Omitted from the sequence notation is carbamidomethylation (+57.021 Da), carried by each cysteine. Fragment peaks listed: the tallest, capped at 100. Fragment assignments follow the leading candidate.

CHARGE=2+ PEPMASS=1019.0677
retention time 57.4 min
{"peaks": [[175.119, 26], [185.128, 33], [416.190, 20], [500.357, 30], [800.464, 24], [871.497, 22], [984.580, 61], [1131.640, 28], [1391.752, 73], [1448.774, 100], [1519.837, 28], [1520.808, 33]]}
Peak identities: 175.119 (y1), 185.128 (b2), 500.357 (y4), 800.464 (y7), 871.497 (y8), 984.580 (y9), 1131.640 (y10), 1391.752 (y12), 1448.774 (y13), 1519.837 (y14)
Proposed peptide: ALVSFAGPYFLAGQDLLVR
Conf.: 0.99
Modifications: none; Molecular formula: C97H149N23O25; Species: Amycolatopsis mediterranei

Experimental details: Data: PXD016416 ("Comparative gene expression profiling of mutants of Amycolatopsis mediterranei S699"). Derived from Amycolatopsis mediterranei S699. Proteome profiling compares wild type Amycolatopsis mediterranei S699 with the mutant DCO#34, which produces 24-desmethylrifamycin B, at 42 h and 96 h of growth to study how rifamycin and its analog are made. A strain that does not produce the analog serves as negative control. Recorded for this sample: material: cells. Digestion was done with trypsin. The peptides were measured on Q Exactive.